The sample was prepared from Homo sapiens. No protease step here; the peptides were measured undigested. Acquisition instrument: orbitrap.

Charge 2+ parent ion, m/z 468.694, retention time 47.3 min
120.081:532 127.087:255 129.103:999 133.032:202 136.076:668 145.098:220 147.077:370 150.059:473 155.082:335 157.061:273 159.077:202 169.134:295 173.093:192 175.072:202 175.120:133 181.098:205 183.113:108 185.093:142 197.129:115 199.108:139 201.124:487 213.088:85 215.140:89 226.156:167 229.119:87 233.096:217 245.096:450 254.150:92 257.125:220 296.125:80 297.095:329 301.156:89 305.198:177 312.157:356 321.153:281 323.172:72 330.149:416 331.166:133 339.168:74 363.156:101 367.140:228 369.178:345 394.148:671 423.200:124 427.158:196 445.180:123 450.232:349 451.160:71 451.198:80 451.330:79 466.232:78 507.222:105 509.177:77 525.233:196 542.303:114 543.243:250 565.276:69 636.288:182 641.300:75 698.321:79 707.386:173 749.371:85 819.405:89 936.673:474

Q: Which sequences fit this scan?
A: SSGPVDPM(+15.99)M
Certainty: 98%

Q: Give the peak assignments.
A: a2 = 147.077 | y1 = 150.059 | b2-18 = 157.061 | b2 = 175.072 | y2-64 = 233.096 | y2 = 297.095 | y3-64 = 330.149 | y3 = 394.148 | y4-64 = 445.180 | y4 = 509.177 | b6-18 = 525.233 | b6 = 543.243 | y6-64 = 641.300 | y7-64 = 698.321

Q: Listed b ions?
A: b2 and b6.